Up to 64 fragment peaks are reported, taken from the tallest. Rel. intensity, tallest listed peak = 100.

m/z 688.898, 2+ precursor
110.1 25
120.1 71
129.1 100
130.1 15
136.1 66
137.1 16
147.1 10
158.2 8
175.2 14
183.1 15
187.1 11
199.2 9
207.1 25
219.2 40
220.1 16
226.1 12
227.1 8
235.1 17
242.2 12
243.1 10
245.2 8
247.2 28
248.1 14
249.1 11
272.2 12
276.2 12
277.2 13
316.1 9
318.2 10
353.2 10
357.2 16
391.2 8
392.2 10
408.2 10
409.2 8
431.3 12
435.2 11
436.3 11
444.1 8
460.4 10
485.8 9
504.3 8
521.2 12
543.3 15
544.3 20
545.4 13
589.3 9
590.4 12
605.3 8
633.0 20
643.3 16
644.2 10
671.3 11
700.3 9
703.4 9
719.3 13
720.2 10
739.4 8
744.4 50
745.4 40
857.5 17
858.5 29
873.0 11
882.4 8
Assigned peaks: 175.2: y1 | 431.3: y3 | 544.3: y4 | 643.3: y5 | 744.4: y6 | 857.5: y7 | 242.2: b2 | 357.2: b3 | 158.2: y1-NH3 | 605.3: a5 | 136.1: imm Y
Potential peptides:
  LKDYLTVLQQR - 98%
Modifications: none
Theoretical neutral mass: 1375.7823 Da
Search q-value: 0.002
Measured neutral mass: 1375.781 Da

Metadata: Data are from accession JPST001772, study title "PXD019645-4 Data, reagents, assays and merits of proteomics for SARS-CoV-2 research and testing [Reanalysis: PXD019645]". Proteins were subjected to digestion with trypsin. Which instrument? Orbitrap Fusion Lumos. Fragment masses are of low resolution, good to about 0.5 m/z.